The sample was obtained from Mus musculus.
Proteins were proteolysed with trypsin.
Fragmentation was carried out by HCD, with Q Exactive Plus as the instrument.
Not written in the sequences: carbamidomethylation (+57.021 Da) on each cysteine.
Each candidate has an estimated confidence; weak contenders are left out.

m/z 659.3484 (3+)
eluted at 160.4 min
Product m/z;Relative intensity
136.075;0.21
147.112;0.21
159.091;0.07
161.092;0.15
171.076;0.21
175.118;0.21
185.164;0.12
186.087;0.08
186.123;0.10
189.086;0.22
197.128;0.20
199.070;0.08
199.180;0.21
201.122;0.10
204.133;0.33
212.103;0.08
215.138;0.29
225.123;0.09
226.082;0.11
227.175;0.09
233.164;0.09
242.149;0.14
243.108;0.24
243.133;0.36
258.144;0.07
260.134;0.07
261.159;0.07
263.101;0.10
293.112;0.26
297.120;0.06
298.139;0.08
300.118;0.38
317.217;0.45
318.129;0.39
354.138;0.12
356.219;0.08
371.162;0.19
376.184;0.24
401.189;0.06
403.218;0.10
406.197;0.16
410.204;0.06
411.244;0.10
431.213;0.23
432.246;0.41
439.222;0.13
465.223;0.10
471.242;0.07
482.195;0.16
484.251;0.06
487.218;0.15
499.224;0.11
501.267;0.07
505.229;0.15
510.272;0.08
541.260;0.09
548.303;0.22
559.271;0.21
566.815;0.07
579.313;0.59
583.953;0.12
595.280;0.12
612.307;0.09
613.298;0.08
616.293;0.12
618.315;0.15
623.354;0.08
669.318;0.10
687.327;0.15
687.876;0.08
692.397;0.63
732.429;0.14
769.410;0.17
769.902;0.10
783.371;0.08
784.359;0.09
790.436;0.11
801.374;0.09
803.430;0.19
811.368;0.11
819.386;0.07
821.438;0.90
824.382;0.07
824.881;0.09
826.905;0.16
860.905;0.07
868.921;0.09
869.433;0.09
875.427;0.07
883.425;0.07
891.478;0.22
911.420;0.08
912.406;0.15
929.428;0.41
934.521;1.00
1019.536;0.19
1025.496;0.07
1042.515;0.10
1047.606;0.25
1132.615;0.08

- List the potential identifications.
  TSEIQGANQLLELFDLGK (0.99)

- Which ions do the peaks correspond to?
  147.112 is y1, 204.133 is y2, 317.217 is y3, 432.246 is y4, 579.313 is y5, 692.397 is y6, 821.438 is y7, 934.521 is y8, 1047.606 is y9, 189.086 is b2, 318.129 is b3, 431.213 is b4, 559.271 is b5, 616.293 is b6, 687.327 is b7, 801.374 is b8, 929.428 is b9, 1042.515 is b10, 186.123 is y2-H2O, 803.430 is y7-H2O, 171.076 is b2-H2O, 300.118 is b3-H2O, 541.260 is b5-H2O, 669.318 is b7-H2O, 911.420 is b9-H2O, 912.406 is b9-NH3, 1025.496 is b10-NH3, 161.092 is a2, 403.218 is a4, 186.087 is int QG, 199.180 is int LL-CO, 215.138 is int EI-CO, 225.123 is int EI-H2O, 227.175 is int LL, 233.164 is int LF-CO, 242.149 is int IQ, 243.108 is int NQ, 243.133 is int EI, 261.159 is int LF, 263.101 is int FD, 356.219 is int LLE, 376.184 is int LFD, 505.229 is int ELFD

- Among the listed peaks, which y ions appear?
  y1, y2, y3, y4, y5, y6, y7, y8 and y9.